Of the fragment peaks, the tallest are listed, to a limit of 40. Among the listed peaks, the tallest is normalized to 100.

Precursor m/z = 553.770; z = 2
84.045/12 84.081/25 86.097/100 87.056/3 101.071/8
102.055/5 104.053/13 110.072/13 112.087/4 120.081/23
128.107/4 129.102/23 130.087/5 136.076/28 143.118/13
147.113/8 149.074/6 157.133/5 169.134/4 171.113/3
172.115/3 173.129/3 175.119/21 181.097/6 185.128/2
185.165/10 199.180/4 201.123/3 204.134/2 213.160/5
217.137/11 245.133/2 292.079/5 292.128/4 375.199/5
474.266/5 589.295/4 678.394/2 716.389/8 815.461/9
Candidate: MC(cam)VLLDAER (confidence 0.99)
Formula: C45H79N13O15S2
Monoisotopic mass: 1105.5260 Da
Cleavages seen: 4 of 8
Precursor neutral mass: 1105.525 Da
Peak annotations: 175.119 [y1]; 375.199 [y3]; 716.389 [y6]; 815.461 [y7]; 292.079 [b2]; 84.045 [immonium E-H2O]; 86.097 [immonium L/I]; 102.055 [immonium E]; 104.053 [immonium M]; 112.087 [immonium R-NH3]

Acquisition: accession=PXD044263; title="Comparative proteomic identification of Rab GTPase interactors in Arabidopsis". Species: Arabidopsis thaliana. Conditions of this sample: strain: Col-0; material: roots; treatment: naphthyl acetic acid; dose: 5 µM; time: 3 days after treatment (17 days growth); medium: 0.3x Murashige and Skoog, 1% sucrose, liquid; extract: anti-GFP co-immunoprecipitation of crosslinked microsomes. Peptides were produced with trypsin as the protease. The measurements were made on Q Exactive.